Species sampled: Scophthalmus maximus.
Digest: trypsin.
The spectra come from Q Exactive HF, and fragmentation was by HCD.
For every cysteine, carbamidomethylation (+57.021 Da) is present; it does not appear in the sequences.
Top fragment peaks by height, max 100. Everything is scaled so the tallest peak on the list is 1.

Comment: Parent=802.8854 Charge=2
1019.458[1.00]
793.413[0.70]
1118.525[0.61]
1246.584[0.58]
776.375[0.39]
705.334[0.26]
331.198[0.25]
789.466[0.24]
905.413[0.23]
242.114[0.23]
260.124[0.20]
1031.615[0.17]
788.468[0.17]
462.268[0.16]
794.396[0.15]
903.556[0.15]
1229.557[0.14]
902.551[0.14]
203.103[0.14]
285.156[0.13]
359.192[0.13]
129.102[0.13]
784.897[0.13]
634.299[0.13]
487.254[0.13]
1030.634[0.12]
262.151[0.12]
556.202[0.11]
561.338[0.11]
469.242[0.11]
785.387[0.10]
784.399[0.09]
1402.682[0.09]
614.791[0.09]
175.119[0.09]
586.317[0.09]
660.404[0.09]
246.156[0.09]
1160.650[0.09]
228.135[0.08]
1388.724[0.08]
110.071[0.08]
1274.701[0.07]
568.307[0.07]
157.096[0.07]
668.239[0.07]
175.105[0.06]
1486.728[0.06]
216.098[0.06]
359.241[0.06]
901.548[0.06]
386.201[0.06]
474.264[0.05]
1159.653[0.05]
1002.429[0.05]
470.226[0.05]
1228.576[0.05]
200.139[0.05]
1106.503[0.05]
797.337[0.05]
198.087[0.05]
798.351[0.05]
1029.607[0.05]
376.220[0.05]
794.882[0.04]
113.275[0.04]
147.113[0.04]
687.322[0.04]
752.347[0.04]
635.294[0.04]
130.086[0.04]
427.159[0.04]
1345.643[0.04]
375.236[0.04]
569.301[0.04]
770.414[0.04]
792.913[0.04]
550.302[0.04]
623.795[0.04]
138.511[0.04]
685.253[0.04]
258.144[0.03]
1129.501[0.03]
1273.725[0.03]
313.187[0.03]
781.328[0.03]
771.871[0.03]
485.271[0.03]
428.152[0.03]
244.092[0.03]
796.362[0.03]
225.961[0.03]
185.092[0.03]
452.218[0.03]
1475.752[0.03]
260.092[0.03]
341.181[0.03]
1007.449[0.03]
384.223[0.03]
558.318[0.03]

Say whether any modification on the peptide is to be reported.
No modification to report.

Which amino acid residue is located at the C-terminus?
Arginine (R).

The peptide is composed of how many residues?
Residues: 15.

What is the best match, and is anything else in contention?
TTGVQVNEAACDLAR
Posterior probability: 0.99
Other contenders: none in contention

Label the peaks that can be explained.
129.102: GV-CO internal
157.096: GV internal
175.105: a(2)+
175.119: y(1)+
185.092: b(2)-H2O+
200.139: VQ-CO internal
203.103: b(2)+
228.135: VQ internal
242.114: b(3)-H2O+
244.092: NE internal
246.156: y(2)+
258.144: TGV internal
260.124: b(3)+
285.156: GVQ internal
331.198: a(4)+
341.181: b(4)-H2O+
359.192: b(4)+
359.241: y(3)+
384.223: GVQV internal
386.201: TGVQ internal
469.242: b(5)-H2O+
470.226: b(5)-NH3+
474.264: y(4)+
487.254: b(5)+
568.307: b(6)-H2O+
586.317: b(6)+
614.791: y(11)-H2O++
623.795: y(11)++
634.299: y(5)+
687.322: y(6)-H2O+
705.334: y(6)+
776.375: y(7)+
905.413: y(8)+
1002.429: y(9)-NH3+
1019.458: y(9)+
1118.525: y(10)+
1228.576: y(11)-H2O+
1229.557: y(11)-NH3+
1246.584: y(11)+
1345.643: y(12)+
1402.682: y(13)+
Likely interfering peptide: QSNNEQIQVVSISR [z=2] - b(2)+ 216.098, y(2)+ 262.151, y(3)+ 375.236, y(4)+ 462.268, y(5)+ 561.338, y(6)+ 660.404, y(8)+ 901.548, y(9)+ 1029.607